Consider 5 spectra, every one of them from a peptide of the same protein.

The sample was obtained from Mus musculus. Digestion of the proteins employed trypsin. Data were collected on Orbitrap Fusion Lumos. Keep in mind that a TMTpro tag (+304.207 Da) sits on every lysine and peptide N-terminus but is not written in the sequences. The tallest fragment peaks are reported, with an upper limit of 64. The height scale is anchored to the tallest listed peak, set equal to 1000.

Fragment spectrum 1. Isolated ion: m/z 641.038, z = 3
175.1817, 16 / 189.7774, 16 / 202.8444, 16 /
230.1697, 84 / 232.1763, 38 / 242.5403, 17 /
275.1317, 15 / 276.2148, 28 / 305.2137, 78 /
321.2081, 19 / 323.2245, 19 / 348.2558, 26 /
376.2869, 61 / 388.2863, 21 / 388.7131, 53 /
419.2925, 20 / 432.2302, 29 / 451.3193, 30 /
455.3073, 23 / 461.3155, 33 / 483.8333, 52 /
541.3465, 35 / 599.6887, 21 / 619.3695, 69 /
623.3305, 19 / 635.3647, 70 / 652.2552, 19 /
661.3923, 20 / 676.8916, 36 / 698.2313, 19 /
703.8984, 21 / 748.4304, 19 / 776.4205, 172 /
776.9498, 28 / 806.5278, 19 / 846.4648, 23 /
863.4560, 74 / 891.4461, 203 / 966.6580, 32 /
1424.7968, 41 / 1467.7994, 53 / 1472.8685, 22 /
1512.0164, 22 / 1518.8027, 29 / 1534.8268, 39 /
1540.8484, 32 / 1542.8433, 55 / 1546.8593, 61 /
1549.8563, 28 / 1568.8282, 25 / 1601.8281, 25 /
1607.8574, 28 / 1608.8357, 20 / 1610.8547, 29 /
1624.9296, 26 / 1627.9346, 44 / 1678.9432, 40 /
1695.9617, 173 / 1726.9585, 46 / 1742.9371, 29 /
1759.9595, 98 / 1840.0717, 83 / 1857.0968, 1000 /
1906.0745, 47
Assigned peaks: 451.32 [y1]; 461.32 [b1]; 661.39 [b3]; 776.42 [b4]; 388.71 [b4^2+]; 891.45 [b5]; 966.66 [y3-64]; 748.43 [a4]; 863.46 [a5]; 635.36 [prec-17^3+]; 305.21 [intact tag]
Peptide: RAEDDM[Oxidation]KK
Estimated confidence: 95%
Other possibilities: none

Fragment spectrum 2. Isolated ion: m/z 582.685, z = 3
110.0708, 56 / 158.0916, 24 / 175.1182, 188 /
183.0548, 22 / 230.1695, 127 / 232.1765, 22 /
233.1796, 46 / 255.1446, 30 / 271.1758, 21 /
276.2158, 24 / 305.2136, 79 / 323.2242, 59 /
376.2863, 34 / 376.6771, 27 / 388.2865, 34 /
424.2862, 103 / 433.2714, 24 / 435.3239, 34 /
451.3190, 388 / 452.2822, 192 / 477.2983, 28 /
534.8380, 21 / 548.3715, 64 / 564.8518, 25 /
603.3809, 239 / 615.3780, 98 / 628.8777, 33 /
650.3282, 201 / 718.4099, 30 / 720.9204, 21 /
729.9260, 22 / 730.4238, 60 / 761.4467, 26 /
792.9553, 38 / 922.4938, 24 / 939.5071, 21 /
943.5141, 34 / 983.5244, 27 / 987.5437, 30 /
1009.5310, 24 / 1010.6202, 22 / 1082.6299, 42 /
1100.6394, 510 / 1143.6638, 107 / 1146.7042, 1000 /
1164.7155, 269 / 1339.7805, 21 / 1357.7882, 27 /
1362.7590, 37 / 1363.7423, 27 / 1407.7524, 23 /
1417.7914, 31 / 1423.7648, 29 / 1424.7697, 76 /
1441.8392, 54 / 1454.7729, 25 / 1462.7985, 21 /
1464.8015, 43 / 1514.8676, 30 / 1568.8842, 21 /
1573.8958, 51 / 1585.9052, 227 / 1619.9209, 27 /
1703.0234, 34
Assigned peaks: 175.12 [y1]; 603.38 [y5]; 718.41 [y6]; 433.27 [b1]; 1143.66 [b4]; 628.88 [b5^2+]; 1357.79 [b6]; 729.93 [b7^2+]; 158.09 [y1-17]; 271.18 [y2-17]; 424.29 [b2-18^2+]; 1010.62 [b3-18]; 1339.78 [b6-18]; 720.92 [b7-18^2+]; 305.21 [intact tag]
Peptide: QKYDITTLR
Estimated confidence: 99%
Other possibilities: none

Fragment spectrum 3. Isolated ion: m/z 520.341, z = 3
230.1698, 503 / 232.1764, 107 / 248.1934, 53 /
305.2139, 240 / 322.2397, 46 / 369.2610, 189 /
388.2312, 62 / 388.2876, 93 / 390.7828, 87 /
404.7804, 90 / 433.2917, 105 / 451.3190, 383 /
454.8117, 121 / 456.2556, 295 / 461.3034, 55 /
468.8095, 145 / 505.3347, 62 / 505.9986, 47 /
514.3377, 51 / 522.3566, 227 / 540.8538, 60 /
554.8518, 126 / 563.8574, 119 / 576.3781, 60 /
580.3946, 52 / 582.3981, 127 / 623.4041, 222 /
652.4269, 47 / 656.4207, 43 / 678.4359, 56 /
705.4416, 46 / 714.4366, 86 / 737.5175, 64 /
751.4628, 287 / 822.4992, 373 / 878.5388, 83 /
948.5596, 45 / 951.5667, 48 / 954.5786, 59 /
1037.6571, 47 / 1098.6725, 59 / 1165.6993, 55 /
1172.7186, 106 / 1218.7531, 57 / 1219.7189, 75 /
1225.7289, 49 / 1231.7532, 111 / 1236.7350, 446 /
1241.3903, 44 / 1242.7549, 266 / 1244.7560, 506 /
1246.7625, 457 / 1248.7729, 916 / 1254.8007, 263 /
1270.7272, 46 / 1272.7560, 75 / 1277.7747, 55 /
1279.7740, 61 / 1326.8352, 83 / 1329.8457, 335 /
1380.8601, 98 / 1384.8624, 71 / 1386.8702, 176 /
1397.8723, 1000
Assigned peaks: 451.32 [y1]; 522.36 [y2]; 623.40 [y3]; 751.46 [y5]; 822.50 [y6]; 737.52 [b1]; 369.26 [b1^2+]; 404.78 [b2^2+]; 433.29 [b3^2+]; 468.81 [b4^2+]; 1037.66 [b5]; 554.85 [b6^2+]; 505.33 [y2-17]; 514.34 [prec-18^3+]; 305.21 [intact tag]
Peptide: KAGATAK
Estimated confidence: 99%
Other possibilities: none

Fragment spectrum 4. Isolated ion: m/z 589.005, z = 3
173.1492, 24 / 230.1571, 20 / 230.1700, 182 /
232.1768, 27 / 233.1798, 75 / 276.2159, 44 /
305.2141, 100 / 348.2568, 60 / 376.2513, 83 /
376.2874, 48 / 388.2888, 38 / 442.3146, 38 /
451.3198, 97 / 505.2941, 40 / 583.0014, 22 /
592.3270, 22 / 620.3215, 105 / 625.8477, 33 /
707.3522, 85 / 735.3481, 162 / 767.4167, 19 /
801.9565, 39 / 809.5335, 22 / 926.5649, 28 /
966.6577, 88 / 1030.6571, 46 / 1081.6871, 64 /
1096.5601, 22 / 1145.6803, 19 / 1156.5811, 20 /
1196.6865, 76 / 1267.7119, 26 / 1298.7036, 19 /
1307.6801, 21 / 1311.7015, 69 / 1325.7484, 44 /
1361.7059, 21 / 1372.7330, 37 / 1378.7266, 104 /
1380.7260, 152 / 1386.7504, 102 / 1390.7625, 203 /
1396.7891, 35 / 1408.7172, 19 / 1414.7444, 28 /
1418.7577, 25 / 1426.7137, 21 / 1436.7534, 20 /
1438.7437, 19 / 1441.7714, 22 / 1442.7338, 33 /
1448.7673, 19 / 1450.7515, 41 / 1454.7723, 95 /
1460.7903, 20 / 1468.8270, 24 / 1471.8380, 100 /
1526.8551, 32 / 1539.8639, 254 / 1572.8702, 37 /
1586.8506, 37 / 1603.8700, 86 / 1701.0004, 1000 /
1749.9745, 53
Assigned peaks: 451.32 [y1]; 442.31 [y2^2+]; 1030.66 [y3]; 1145.68 [y4]; 376.25 [b1]; 505.29 [b2]; 620.32 [b3]; 735.35 [b4]; 966.66 [y3-64]; 1081.69 [y4-64]; 1325.75 [y6-64]; 1372.73 [y6-17]; 348.26 [a1]; 592.33 [a3]; 707.35 [a4]; 583.00 [prec-18^3+]; 305.21 [intact tag]
Peptide: AEDDM[Oxidation]KK
Estimated confidence: 99%
Other possibilities: none

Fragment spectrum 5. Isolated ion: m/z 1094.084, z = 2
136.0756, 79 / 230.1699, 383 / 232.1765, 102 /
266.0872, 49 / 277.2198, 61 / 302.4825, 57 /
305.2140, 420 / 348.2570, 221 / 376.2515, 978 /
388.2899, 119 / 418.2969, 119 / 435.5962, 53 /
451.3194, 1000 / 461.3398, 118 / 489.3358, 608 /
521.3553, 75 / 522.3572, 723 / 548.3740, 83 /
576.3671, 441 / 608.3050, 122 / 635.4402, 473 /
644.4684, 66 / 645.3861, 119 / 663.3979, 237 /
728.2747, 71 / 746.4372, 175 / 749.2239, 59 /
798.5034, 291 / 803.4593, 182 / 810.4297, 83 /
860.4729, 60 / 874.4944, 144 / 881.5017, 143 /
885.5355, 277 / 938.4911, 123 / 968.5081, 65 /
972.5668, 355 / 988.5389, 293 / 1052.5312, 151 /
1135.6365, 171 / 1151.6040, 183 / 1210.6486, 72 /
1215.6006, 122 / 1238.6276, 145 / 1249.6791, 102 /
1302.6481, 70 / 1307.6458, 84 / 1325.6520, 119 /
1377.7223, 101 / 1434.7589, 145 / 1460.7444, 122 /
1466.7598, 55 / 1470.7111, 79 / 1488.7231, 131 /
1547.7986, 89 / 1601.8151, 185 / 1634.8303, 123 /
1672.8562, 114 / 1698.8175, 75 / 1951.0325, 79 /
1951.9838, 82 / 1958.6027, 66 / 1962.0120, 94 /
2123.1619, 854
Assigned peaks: 451.32 [y1]; 522.36 [y2]; 635.44 [y3]; 798.50 [y4]; 885.54 [y5]; 972.57 [y6]; 1135.64 [y7]; 1249.68 [y8]; 1377.72 [y10]; 1698.82 [y13]; 376.25 [b1]; 489.34 [b2]; 576.37 [b3]; 663.40 [b4]; 810.43 [b5]; 938.49 [b7]; 1052.53 [b8]; 1215.60 [b9]; 1547.80 [y12-64]; 1634.83 [y13-64]; 645.39 [b4-18]; 746.44 [b5-64]; 803.46 [b6-64]; 874.49 [b7-64]; 988.54 [b8-64]; 1151.60 [b9-64]; 1238.63 [b10-64]; 1488.72 [b12-64]; 1601.82 [b13-64]; 1672.86 [b14-64]; 348.26 [a1]; 461.34 [a2]; 548.37 [a3]; 136.08 [immonium Y]; 305.21 [intact tag]
Peptide: ALSSM[Oxidation]GANYSSYLAK
Estimated confidence: 99%
Other possibilities: none

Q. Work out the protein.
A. Troponin T, fast skeletal muscle (Tnnt3, Q9QZ47).

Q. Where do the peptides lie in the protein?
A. RAEDDMKK (150-157), AEDDMKK (151-157), ALSSMGANYSSYLAK (160-174), QKYDITTLR (238-246), KAGATAK (258-264).

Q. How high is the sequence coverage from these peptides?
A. They cover 14% of the protein, 39 of its 272 residues.